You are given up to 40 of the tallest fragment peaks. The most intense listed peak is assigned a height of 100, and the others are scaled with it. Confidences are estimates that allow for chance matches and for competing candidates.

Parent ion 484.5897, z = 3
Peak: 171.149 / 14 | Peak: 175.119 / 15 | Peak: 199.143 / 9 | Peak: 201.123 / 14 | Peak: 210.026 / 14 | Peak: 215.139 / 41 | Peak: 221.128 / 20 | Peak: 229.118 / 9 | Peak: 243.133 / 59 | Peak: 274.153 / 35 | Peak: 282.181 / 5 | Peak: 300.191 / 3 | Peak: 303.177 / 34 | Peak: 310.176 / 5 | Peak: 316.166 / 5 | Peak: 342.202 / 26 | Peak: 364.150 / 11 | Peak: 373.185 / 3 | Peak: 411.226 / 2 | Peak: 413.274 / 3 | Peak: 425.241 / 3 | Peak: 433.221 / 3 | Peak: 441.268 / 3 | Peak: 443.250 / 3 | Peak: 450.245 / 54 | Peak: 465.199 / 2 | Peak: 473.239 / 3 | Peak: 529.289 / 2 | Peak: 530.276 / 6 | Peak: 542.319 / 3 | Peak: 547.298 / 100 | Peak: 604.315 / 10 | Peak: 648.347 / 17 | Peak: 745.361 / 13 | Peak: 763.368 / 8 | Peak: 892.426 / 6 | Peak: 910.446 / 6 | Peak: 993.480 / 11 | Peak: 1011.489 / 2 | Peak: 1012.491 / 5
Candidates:
- LEVVTFDTPFAGR: 0.99
PTMs: none | Calculated mass: 1450.7456 Da | Matched intensity: 89% | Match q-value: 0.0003 | From protein: Biotinidase (LOC106570600, A0A1S3M651) | Neutral mass: 1450.747 Da | Residues whose order the peaks leave open: L1-E2, A11-G12
Fragment matches: int VV-CO = 171.149; y1 = 175.119; int VV = 199.143; int VT = 201.123; a2 = 215.139; int EV = 229.118; b2 = 243.133; y5^2 = 274.153; int VVT-H2O = 282.181; int VVT = 300.191; y3 = 303.177; y6-NH3^2 = 316.166; b3 = 342.202; int TFD = 364.150; y7-H2O^2 = 373.185; a4 = 413.274; y4-NH3 = 433.221; b4 = 441.268; y4 = 450.245; int TFDT = 465.199; y5-NH3 = 530.276; b5 = 542.319; y5 = 547.298; y6 = 648.347; y7-H2O = 745.361; y7 = 763.368; y8-H2O = 892.426; y8 = 910.446; y9-H2O = 993.480; y9 = 1011.489

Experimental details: Origin (species): Salmo salar. Proteins were proteolysed with trypsin. The instrument used was Q Exactive.